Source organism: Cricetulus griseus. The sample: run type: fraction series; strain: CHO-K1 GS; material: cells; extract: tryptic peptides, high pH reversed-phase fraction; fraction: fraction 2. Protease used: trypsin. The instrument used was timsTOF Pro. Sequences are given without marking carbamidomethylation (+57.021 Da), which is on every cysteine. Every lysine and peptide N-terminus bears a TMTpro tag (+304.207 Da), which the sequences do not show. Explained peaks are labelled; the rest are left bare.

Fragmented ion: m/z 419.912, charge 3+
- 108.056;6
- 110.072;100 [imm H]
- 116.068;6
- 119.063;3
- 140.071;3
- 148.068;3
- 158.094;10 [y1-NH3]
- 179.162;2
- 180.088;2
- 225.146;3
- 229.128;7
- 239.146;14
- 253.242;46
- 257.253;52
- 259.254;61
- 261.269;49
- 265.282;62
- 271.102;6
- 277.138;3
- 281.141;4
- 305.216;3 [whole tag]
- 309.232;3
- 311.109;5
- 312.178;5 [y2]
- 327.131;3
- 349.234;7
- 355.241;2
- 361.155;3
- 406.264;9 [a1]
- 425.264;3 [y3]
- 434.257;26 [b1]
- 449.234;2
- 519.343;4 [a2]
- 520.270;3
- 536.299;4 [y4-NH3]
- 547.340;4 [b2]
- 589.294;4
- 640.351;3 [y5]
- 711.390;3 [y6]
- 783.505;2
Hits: {"ELASQIHR": "high, 95%"}
Modifications: only the fixed ones | Monoisotopic mass: 1256.7162 Da | Cleavages seen: 5 of 7 | Species: Cricetulus griseus